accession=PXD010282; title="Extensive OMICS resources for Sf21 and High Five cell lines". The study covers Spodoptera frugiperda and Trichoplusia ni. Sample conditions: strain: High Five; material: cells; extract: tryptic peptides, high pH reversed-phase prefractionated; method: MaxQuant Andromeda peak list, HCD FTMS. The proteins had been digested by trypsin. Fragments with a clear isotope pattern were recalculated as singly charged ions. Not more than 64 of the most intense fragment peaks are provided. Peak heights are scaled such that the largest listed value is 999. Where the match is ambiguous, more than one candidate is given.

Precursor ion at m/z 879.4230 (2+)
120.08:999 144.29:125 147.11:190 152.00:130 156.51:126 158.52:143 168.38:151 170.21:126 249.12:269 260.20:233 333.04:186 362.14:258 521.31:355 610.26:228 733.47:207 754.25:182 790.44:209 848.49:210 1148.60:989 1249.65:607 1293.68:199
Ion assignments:
mz,ion
120.08,immonium F
147.11,y1
249.12,internal-FT
260.20,y2
362.14,b3
521.31,y4
610.26,b5
733.47,y6
848.49,y7
1148.60,y10
1249.65,y11
Match: [-17.0265]-QYSFTGDQDIVNFIK [near certain]
Monoisotopic mass: 1756.8308 Da; Precursor mass error: +0.4 ppm; Bonds covered: 8 of 14; Taxon: Trichoplusia ni; Observed mass: 1756.831 Da